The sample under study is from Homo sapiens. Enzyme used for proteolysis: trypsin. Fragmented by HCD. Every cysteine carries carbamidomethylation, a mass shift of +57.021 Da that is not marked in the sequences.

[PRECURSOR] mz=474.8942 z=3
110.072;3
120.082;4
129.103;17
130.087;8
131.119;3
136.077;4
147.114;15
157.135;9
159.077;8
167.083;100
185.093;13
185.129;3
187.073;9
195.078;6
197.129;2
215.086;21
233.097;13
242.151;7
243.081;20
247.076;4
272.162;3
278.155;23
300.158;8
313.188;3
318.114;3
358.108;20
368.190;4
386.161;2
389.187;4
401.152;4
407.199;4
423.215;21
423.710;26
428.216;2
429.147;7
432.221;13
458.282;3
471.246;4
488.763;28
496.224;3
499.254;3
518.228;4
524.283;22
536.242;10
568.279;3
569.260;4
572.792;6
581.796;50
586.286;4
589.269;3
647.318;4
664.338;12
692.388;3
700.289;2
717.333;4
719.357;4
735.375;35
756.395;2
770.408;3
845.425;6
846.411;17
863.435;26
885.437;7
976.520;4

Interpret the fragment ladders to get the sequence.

Precursor m/z 474.8942 at 3+ works out to 1421.661 Da neutral mass.

Reading from the C-terminal end, the y series starts at water plus a proton (19.018):
y1 147.114: +128.096 = K
y2 278.155: +131.041 = M
y3 407.199: +129.044 = E
y4 536.242: +129.043 = E
y5 664.338: +128.096 = K
y6 735.375: +71.037 = A
y7 863.435: +128.060 = Q
y8 976.520: +113.085 = L/I
End of the y ladder to MH+: 446.15 = a gap (residues unknown)

These singly charged ions give only part of the sequence: [gap 446.15]LQAKEEMK. L = Leu or Ile.

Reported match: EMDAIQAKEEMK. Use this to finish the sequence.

Gap 446.15 -> EMDA (446.147)
The whole peptide comes to 1421.653 Da, against 1421.661 measured.

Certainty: high, 99%
Fragment assignments:
129.103 y1-H2O
130.087 y1-NH3
147.114 y1
157.135 internal AI-CO
159.077 internal DA-CO
185.129 internal AI
187.073 internal DA
233.097 a2
242.151 internal IQ
243.081 b2-H2O
247.076 internal MD
278.155 y2
300.158 internal DAI
313.188 internal AIQ
318.114 internal MDA
358.108 b3-H2O
368.190 y6++
389.187 y3-H2O
407.199 y3
423.215 y7-H2O++
423.710 y7-NH3++
428.216 internal DAIQ
429.147 b4-H2O
432.221 y7++
488.763 y8++
518.228 y4-H2O
524.283 y9++
536.242 y4
572.792 y10-H2O++
581.796 y10++
647.318 y11++
664.338 y5
735.375 y6
845.425 y7-H2O
846.411 y7-NH3
863.435 y7
976.520 y8